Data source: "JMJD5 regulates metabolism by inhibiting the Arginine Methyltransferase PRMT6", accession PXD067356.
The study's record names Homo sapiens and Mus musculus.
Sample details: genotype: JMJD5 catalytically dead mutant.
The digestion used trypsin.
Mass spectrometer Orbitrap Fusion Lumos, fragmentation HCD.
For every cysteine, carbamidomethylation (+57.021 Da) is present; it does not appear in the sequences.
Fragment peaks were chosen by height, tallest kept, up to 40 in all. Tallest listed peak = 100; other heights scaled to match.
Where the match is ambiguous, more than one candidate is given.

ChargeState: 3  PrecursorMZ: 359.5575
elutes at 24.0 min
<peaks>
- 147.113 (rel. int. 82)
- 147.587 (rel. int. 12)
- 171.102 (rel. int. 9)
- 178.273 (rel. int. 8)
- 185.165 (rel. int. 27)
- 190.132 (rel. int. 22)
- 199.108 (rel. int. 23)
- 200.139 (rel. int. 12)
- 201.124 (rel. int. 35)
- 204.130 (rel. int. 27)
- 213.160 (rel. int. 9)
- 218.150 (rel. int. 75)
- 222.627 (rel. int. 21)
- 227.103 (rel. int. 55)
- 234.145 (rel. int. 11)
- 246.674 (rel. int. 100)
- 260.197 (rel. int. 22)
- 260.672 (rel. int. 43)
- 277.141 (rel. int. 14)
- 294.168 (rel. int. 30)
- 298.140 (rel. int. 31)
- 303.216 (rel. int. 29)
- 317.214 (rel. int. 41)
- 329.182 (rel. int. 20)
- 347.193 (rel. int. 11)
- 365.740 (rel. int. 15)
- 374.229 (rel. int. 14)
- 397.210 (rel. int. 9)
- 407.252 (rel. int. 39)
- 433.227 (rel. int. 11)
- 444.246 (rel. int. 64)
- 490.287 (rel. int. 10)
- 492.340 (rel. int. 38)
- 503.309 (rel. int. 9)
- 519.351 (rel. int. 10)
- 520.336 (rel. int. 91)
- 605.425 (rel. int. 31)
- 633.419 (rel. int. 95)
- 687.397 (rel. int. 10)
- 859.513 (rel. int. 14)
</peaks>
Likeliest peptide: HRLILPEAK, 99%
Formula: C49H85N15O12; Backbone bonds with an ion: 7 of 8; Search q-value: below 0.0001
Ions assigned: y1 147.113 | b2(2+) 147.587 | int(PE-CO) 199.108 | y2-H2O 200.139 | y2-NH3 201.124 | b3(2+) 204.130 | y2 218.150 | y4(2+) 222.627 | int(PE) 227.103 | b4(2+) 260.672 | b2-NH3 277.141 | b2 294.168 | int(PEA) 298.140 | b5(2+) 317.214 | y3-H2O 329.182 | y3 347.193 | b6(2+) 365.740 | b3 407.252 | y4 444.246 | a4 492.340 | b4-NH3 503.309 | b4 520.336 | a5 605.425 | b5 633.419 | b7 859.513